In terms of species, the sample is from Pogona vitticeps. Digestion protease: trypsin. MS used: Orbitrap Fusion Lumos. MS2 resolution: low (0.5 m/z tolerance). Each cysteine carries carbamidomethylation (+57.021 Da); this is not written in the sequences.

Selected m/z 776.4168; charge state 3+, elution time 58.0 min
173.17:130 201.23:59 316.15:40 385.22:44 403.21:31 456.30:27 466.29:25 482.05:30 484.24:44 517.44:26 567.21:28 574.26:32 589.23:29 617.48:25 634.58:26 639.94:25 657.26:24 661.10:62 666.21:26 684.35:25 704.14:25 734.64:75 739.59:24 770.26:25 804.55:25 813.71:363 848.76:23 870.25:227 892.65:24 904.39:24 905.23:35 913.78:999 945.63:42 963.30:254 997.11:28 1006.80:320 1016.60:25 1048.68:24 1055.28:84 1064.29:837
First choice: SLDSVSIASFSSLAPSPGPPVRR
Conf.: confident, 99%
PTMs: none
Theoretical neutral mass: 2326.2281 Da
Precursor error: +0.2 ppm
Matched intensity: 87%
Cleavages seen: 10 of 22
Protein's organism: Pogona vitticeps
Measured neutral mass: 2326.229 Da
Peak identities:
173.17 130 a2
201.23 59 b2
316.15 40 b3
385.22 44 b4-H2O
403.21 31 b4
456.30 27 ?
466.29 25 ?
482.05 30 ?
484.24 44 ?
517.44 26 y10++
567.21 28 ?
574.26 32 ?
589.23 29 b6
617.48 25 y12++
634.58 26 ?
639.94 25 ?
657.26 24 ?
661.10 62 y13++
666.21 26 ?
684.35 25 b7-H2O
704.14 25 ?
734.64 75 y14++
739.59 24 ?
770.26 25 ?
804.55 25 ?
813.71 363 y16++
848.76 23 ?
870.25 227 y17++
892.65 24 ?
904.39 24 ?
905.23 35 ?
913.78 999 y18++
945.63 42 y9-NH3
963.30 254 y19++
997.11 28 ?
1006.80 320 y20++
1016.60 25 y10-NH3
1048.68 24 ?
1055.28 84 y21-H2O++
1064.29 837 y21++